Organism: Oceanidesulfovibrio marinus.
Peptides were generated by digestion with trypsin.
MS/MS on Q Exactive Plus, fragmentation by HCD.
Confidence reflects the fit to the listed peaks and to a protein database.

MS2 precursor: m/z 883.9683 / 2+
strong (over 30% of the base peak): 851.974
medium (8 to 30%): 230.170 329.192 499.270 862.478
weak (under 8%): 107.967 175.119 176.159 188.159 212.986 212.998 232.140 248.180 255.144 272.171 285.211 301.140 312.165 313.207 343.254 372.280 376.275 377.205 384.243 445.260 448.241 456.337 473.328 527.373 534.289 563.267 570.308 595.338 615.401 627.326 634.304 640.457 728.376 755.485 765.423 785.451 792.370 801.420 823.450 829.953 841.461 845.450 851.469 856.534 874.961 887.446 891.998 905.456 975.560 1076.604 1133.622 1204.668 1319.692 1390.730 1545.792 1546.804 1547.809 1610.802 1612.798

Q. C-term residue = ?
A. Arginine, R.

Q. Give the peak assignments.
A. 175.119 (y1), 230.170 (tag ion), 255.144 (y2-NH3), 272.171 (y2), 312.165 (y3-NH3), 329.192 (y3), 377.205 (b1), 384.243 (b2-CH4SO), 448.241 (b2), 499.270 (b3-CH4SO), 534.289 (int(PPPLE)), 563.267 (b3), 570.308 (b4-CH4SO), 627.326 (b5-CH4SO), 634.304 (b4), 728.376 (b6-CH4SO), 765.423 (y7), 792.370 (b6), 841.461 (b7-CH4SO), 845.450 (y8-NH3), 851.974 (precursor-CH4SO^2+), 862.478 (y8), 874.961 (precursor-H2O^2+), 887.446 (b7-H2O), 905.456 (b7), 975.560 (y9), 1076.604 (y10), 1133.622 (y11), 1204.668 (y12), 1319.692 (y13), 1390.730 (y14)

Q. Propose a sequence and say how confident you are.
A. [+229.1629]-M[+15.9949]ADAGTLPPPLEGPR 99%